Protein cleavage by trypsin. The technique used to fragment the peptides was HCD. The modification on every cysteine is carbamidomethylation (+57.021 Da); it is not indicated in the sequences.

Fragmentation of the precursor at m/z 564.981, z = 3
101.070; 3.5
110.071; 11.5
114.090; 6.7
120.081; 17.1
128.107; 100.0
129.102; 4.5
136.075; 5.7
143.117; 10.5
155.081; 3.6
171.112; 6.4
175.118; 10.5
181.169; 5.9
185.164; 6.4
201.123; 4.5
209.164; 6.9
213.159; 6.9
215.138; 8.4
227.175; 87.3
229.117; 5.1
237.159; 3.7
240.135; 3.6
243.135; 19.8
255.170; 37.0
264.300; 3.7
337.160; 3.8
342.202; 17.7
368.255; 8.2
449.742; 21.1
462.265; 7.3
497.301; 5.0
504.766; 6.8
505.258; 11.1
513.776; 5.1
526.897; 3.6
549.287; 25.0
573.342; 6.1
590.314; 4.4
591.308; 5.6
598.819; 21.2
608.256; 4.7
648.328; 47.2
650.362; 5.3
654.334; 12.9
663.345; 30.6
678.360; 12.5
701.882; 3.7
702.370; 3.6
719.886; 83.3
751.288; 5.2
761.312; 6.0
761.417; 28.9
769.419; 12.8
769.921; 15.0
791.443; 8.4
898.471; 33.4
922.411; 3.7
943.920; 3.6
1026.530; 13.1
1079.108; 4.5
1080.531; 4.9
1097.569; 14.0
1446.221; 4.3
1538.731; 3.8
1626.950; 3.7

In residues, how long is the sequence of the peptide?
Residue count: 15.

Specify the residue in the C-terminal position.
R, that is, arginine.

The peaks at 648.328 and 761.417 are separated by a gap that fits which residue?
Observed difference: 113.089. Matching residue: leucine or isoleucine (L/I). Residue mass: 113.084.

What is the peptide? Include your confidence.
1. [+42.0106]-LVLEVAQHLGESTVR, probability 99%

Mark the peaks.
101.070 (immonium Q) | 110.071 (immonium H) | 128.107 (a1) | 143.117 (int(VA-CO)) | 171.112 (int(VA)) | 175.118 (y1) | 185.164 (int(VL-CO)) | 201.123 (int(TV)) | 213.159 (int(VL)) | 215.138 (int(LE-CO)) | 227.175 (a2) | 229.117 (int(EV)) | 237.159 (b2-H2O) | 243.135 (int(LE)) | 255.170 (b2) | 337.160 (int(AQH)) | 342.202 (int(VLE)) | 368.255 (b3) | 449.742 (y8^2) | 462.265 (y4) | 497.301 (b4) | 504.766 (y9-H2O^2) | 505.258 (y9-NH3^2) | 513.776 (y9^2) | 549.287 (y10^2) | 590.314 (y11-NH3^2) | 591.308 (y5) | 598.819 (y11^2) | 648.328 (y6) | 654.334 (y12-H2O^2) | 663.345 (y12^2) | 719.886 (y13^2) | 761.417 (y7) | 769.419 (y14^2) | 769.921 (y14^2 M+1) | 898.471 (y8) | 1026.530 (y9) | 1080.531 (y10-NH3) | 1097.569 (y10)